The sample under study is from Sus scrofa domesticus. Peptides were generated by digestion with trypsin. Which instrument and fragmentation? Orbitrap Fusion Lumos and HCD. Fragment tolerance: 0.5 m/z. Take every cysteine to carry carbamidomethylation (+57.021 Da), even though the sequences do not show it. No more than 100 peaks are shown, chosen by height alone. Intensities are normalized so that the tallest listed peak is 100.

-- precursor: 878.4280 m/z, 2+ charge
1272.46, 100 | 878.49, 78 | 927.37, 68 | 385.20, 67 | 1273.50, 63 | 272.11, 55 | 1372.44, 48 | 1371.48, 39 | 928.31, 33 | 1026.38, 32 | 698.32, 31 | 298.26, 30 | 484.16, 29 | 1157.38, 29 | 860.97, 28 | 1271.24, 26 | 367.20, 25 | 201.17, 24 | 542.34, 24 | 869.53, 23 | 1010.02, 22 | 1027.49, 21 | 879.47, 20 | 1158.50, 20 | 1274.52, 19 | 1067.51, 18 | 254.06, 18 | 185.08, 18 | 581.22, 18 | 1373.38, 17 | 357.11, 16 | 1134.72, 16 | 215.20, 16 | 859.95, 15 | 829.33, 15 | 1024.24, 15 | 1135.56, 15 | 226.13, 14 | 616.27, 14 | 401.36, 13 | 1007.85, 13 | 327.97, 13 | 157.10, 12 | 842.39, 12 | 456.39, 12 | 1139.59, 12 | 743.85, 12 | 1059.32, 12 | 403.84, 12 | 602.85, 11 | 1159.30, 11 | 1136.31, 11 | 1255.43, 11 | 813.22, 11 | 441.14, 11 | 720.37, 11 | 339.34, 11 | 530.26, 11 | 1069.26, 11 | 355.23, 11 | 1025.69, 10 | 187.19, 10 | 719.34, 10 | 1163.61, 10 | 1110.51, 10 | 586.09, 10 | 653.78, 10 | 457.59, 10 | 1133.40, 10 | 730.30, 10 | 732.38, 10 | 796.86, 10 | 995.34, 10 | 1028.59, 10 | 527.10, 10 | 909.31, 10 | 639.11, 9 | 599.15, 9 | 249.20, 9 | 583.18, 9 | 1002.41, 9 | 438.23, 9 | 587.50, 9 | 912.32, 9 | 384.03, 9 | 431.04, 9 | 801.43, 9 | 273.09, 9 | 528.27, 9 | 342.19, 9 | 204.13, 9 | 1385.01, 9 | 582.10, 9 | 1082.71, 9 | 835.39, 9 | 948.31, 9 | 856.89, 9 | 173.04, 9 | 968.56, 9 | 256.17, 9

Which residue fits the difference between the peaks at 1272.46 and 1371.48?
Gap of 99.02 observed, consistent with residue mass 99.07 for valine (V).

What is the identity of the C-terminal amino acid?
Arginine, written R.

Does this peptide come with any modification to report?
Yes, specifically a heavy SILAC label on R16.

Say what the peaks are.
173.04	a2+
185.08	y1+
201.17	b2+
254.06	b3-H2O+
272.11	b3+
298.26	y2+
357.11	a4+
367.20	b4-H2O+
385.20	b4+
484.16	b5+
542.34	y4+
581.22	b6-H2O+
582.10	b6-H2O+ isotope
599.15	b6+
698.32	y6+
730.30	b7+
813.22	y7+
829.33	b8+
869.53	precursor-H2O++
927.37	y8+
928.31	y8+ isotope
1026.38	y9+
1027.49	y9+ isotope
1157.38	y10+
1158.50	y10+ isotope
1272.46	y11+
1273.50	y11+ isotope
1371.48	y12+

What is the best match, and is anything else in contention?
#1 EAALVDMVNDGVEDLR[Label:13C(6)15N(4)] (prob. 0.99)

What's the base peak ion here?
The identity of the m/z 1272.46 peak is y11+: the last 11 residues (DMVNDGVEDLR), charge 1+.